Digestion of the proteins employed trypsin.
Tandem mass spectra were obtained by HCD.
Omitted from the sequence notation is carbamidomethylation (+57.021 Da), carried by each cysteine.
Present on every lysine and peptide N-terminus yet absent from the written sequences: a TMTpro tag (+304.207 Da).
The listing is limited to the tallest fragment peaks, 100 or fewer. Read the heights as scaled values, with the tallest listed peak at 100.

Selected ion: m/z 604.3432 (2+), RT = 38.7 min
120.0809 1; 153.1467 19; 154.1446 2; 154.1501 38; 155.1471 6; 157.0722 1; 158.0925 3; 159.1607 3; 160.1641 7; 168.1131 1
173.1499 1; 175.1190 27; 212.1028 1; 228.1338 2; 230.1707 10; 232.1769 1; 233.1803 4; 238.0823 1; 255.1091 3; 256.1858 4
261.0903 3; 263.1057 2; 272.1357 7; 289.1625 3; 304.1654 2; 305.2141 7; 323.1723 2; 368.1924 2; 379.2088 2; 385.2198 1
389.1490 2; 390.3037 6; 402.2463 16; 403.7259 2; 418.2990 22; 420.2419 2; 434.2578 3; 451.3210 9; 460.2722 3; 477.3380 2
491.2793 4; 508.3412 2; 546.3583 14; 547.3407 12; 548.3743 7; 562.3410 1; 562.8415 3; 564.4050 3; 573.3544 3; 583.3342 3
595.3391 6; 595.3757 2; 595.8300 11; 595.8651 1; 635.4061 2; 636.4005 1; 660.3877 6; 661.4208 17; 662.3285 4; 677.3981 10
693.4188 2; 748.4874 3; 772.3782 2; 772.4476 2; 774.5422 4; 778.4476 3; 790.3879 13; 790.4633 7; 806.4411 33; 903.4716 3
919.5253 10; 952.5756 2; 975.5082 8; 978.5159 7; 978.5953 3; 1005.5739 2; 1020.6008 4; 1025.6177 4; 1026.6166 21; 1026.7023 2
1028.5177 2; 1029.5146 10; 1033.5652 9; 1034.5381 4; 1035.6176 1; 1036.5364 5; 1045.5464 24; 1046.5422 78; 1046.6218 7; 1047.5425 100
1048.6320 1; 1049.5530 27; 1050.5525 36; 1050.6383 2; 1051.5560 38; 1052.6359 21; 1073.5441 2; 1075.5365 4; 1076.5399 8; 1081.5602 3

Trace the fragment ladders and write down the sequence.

Converting the precursor at m/z 604.3432 (2+) to neutral mass gives 1206.672 Da.

Reading the y ions from the C-terminus, with water plus a proton (19.018) as the start:
y1 175.1190: +156.1012 = R
y2 289.1625: +114.0435 = N
y3 402.2463: +113.0838 = L/I
y5 662.3285: +260.0822 = a mass that would fit E + M
y6 790.3879: +128.0594 = Q
Interval from the last y ion to the full peptide (MH+): 417.29 = L/I with the terminal +304.21

Beginning at a proton (1.007), read the b ions from the N-terminus:
b1 418.2990: +417.2917 = L/I with the terminal +304.21
b2 546.3583: +128.0593 = Q
b3 677.3981: +131.0398 = M
b4 806.4411: +129.0430 = E
b5 919.5253: +113.0842 = L/I
b6 1033.5652: +114.0399 = N
Interval from the last b ion to the full peptide (MH+ less H2O): 156.10 = R

The peptide that matches is IQMELNR, with a calculated mass of 1206.672 Da. The ladders do not distinguish L from I.

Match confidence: firm, 99%
Annotated peaks:
- 158.09: y1-NH3
- 175.12: y1
- 272.14: y2-NH3
- 289.16: y2
- 305.21: whole tag
- 385.22: y3-NH3
- 389.15: internal-QME
- 390.30: a1
- 402.25: y3
- 418.30: b1
- 546.36: b2
- 595.34: prec-H2O++
- 595.83: prec-NH3++
- 662.33: y5
- 677.40: b3
- 772.38: y6-H2O
- 778.45: a4
- 790.39: y6
- 806.44: b4
- 919.53: b5
- 1005.57: a6
- 1033.57: b6